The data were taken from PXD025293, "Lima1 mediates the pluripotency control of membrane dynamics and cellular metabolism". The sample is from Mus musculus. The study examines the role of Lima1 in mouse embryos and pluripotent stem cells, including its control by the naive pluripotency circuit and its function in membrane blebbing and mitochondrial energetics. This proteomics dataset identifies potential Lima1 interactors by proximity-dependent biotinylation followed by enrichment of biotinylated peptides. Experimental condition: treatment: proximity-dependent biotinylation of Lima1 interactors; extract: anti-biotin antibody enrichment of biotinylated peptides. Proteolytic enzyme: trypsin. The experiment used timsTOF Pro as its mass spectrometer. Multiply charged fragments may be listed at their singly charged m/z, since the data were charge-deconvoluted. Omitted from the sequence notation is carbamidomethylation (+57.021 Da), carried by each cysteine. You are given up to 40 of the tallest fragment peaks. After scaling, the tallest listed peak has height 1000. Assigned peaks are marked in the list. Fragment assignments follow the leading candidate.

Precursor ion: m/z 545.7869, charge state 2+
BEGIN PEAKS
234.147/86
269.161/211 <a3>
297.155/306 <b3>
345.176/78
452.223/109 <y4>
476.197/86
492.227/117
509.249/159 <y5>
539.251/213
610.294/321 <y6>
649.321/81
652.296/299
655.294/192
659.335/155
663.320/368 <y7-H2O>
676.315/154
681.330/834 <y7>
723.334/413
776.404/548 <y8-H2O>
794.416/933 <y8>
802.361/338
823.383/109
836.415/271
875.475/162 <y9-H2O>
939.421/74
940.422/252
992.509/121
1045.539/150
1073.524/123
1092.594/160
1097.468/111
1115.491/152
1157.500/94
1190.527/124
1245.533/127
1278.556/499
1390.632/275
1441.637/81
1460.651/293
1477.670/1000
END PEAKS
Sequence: NT[Dehydrated]VIATGGYGR - 40%